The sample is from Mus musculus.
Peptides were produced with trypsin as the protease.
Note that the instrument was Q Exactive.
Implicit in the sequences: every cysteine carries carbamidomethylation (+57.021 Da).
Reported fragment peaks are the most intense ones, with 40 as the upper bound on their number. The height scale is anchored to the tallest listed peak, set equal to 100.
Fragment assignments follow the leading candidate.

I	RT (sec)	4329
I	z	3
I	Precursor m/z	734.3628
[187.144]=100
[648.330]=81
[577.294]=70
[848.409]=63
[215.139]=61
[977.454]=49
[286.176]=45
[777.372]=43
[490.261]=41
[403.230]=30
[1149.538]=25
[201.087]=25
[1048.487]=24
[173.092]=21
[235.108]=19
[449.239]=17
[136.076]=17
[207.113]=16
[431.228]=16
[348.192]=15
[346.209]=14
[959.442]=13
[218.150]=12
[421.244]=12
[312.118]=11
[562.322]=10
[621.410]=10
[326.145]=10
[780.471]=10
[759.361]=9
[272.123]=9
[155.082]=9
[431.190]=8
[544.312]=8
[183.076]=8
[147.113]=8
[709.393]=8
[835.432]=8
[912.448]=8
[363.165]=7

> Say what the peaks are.
136.076 Imm-Y
147.113 y1
155.082 internal TA-H2O
173.092 internal TA
183.076 internal AE-H2O
187.144 a2
201.087 internal AE
207.113 internal AY-CO
215.139 b2
218.150 y2
235.108 internal AY
272.123 internal AEA
286.176 b3
346.209 y4
348.192 internal LAY
363.165 internal FSGA
403.230 y5
421.244 a4
431.228 b4-H2O
449.239 b4
490.261 y6
544.312 b5-H2O
562.322 b5
577.294 y7
648.330 y8
709.393 b6
759.361 y9-H2O
777.372 y9
835.432 b8-H2O
848.409 y10
959.442 y11-H2O
977.454 y11
1048.487 y12
1149.538 y13

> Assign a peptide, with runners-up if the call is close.
* TLAYLFSGAQTAEAEASSGGAAK | 99%